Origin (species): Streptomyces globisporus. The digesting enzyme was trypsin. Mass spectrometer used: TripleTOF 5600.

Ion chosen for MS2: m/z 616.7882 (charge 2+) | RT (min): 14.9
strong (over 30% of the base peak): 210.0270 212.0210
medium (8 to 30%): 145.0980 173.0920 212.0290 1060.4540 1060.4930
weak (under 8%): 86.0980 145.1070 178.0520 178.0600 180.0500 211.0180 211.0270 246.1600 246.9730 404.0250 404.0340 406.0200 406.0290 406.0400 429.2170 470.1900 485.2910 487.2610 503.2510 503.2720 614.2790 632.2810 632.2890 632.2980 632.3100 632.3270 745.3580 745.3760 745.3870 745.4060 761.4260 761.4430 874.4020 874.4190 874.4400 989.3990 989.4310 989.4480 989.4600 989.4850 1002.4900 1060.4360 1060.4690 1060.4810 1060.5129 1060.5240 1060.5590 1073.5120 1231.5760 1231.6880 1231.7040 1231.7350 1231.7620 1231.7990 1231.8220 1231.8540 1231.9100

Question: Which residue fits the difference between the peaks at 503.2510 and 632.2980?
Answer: Taking the difference yields 129.0470, in agreement with glutamate (E), residue mass 129.0426.

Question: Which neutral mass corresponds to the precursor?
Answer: Using (m/z − 1.00728) × 2, the mass is 1231.562 Da.

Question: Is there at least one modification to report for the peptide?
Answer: No.

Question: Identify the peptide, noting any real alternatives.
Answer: TAADEIEEQAR
Conf.: 0.99

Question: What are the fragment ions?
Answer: b2 (173.09), a2 (145.10), y9 (1060.49), immonium L/I (86.10), y5 (632.30), y6 (745.39), y8 (989.45), y4 (503.25), y7 (874.42), y2 (246.16), b5-H2O (470.19), y5-H2O (614.28)

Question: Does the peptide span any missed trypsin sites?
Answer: No missed cleavages.

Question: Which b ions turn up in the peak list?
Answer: b2.

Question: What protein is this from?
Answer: Aerobic cobaltochelatase CobN subunit (EC) (SGL43_03767, A0ABN8V573), residues 718 to 728.

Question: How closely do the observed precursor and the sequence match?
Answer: theoretical_mz=616.7913; error=-5.0 ppm.